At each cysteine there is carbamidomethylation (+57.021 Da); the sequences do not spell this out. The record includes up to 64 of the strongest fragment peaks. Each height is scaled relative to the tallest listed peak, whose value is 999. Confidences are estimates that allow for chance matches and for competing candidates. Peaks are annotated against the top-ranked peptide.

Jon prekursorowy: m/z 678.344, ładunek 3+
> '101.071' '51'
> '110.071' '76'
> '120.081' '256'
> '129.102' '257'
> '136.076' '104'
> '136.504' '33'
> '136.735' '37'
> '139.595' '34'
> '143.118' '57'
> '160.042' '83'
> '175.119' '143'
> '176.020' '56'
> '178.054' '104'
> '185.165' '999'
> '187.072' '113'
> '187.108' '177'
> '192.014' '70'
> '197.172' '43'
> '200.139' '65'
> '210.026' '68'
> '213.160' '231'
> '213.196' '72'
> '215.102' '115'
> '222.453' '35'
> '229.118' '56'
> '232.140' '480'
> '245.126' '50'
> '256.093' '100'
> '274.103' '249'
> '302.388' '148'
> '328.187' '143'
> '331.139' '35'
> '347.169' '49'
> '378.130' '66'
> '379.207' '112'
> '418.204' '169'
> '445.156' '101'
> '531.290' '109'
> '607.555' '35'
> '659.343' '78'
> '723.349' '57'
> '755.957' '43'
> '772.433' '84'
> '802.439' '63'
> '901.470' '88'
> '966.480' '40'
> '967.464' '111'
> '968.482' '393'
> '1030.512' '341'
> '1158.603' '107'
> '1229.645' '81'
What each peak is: Q immonium at 101.071, F immonium at 120.081, y1 at 175.119, a2 at 185.165, int(AD) at 187.072, int(DV-28) at 187.108, int(AK) at 200.139, b2 at 213.160, int(DV) at 215.102, int(ID) at 229.118, y2 at 232.140, b3 at 328.187, y3 at 347.169, int(DDF) at 378.130, y4 at 418.204, int(DVDD) at 445.156, y5 at 531.290, y6 at 659.343, y7 at 772.433, y8 at 901.470, y17^2 at 967.464, y9 at 1030.512, y10 at 1158.603, y11 at 1229.645
Proposed sequence: VIDVDDFAKEELQLADGR (confidence 99%)
Mods: none
Chemical formula: C88H141N23O32
Intensity explained: 63%
Cleavages seen: 14 of 17
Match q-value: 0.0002
Residues whose order the peaks leave open: V4-F7

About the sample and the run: Digestion of the proteins employed trypsin. What were the spectra measured on? Orbitrap Fusion. Fragment m/z values are singly charged equivalents where a charge could be assigned, and as recorded otherwise.